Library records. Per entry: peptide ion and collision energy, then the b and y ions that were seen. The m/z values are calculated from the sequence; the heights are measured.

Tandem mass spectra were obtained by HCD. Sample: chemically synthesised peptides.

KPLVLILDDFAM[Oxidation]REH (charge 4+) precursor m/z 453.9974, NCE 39
156.077=70 y1|226.155=22 b2|285.119=6 y2|294.632=3 y4^2|330.150=9 y5^2|339.239=51 b3|
403.684=17 y6^2|438.307=80 b4|441.220=17 y3|461.198=12 y7^2|518.711=16 y8^2|551.392=100 b5|
575.253=7 y9^2|588.256=14 y4|659.293=24 y5|664.476=24 b6|806.361=7 y6|921.388=4 y7|
1036.415=5 y8

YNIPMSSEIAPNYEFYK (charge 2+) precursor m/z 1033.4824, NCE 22
147.113=3 y1|278.114=38 b2|310.176=2 y2|391.198=13 b3|457.245=2 y3|488.250=2 b4|
586.287=3 y4|619.291=3 b5|706.323=3 b6|793.355=2 b7|838.387=100 y14^2|894.929=18 y15^2|
922.398=5 b8|960.446=32 y7|1031.483=23 y8|1035.482=9 b9|1106.519=11 b10|1144.567=8 y9|
1273.610=3 y10|1360.642=7 y11|1447.674=7 y12|1578.714=4 y13|1675.767=38 y14

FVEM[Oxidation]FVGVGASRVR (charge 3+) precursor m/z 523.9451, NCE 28
175.119=1 y1|247.144=16 b2|274.187=1 y2|294.682=1 y5^2|323.193=2 y6^2|372.727=1 y7^2|
376.187=3 b3|401.238=15 y8^2|450.772=10 y9^2|523.222=1 b4|524.307=27 y10^2|597.824=20 y11^2|
645.379=1 y6|662.346=100 y12^2|670.291=1 b5|711.880=13 y13^2|744.448=1 y7|801.469=1 y8

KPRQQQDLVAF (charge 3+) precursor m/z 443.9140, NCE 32
166.086=100 y1|237.123=24 y2|383.720=5 b6^2|441.233=89 b7^2|497.775=44 b8^2|547.309=12 b9^2|
582.828=3 b10^2|638.373=3 b5|881.459=16 b7|994.543=9 b8

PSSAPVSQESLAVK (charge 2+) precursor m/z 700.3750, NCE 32
147.113=47 y1|185.092=33 b2|246.181=11 y2|272.124=35 b3|343.161=30 b4|517.334=12 y5|
529.298=31 y10^2|564.817=8 y11^2|861.468=31 y8|960.536=10 y9|1057.589=100 y10|1128.626=9 y11|
1215.658=18 y12|1302.690=19 y13

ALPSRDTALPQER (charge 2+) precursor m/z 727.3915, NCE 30
175.119=100 y1|185.128=20 b2|525.314=13 b5|529.273=55 y4|635.331=78 y11^2|640.336=54 b12^2|
640.341=54 b6|642.357=31 y5|691.873=13 y12^2|713.394=22 y6|741.389=25 b7|812.426=12 b8|
814.442=73 y7|925.510=84 b9|929.469=36 y8|1279.664=50 b12

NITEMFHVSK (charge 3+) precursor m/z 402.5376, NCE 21
228.134=14 b2|234.145=8 y2|235.640=7 y4^2|309.174=7 y5^2|333.213=4 y3|374.694=11 y6^2|
439.215=12 y7^2|470.272=8 y4|489.739=100 y8^2|546.281=7 y9^2|617.341=7 y5|748.381=24 y6|
877.424=4 y7

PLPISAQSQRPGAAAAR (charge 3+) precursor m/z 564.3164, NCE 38
175.119=22 y1|211.144=28 b2|246.156=1 y2|307.174=1 y7^2|308.197=1 b3|317.193=2 y3|
385.225=2 y8^2|388.230=2 y4|449.254=2 y9^2|459.267=1 y5|492.770=6 y10^2|516.289=2 y6|
556.800=8 y11^2|592.318=13 y12^2|613.342=27 y7|635.834=100 y13^2|692.376=37 y14^2|723.397=1 b15^2|
740.903=99 y15^2|769.443=1 y8|797.445=4 y16^2|1183.629=1 y12

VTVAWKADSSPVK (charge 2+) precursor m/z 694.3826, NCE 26
147.113=37 y1|201.123=39 b2|246.181=4 y2|300.192=21 b3|343.234=46 y3|371.229=52 b4|
416.232=4 y8^2|430.266=10 y4|509.272=19 y9^2|517.298=57 y5|523.269=2 b10^2|544.790=52 y10^2|
557.308=20 b5|571.796=3 b11^2|594.325=100 y11^2|621.330=3 b12^2|632.325=19 y6|644.848=76 y12^2|
703.362=77 y7|756.440=9 b7|831.457=70 y8|871.467=31 b8|958.499=4 b9|1017.536=65 y9|
1045.531=13 b10|1088.573=47 y10|1187.642=18 y11|1241.652=10 b12|1288.690=2 y12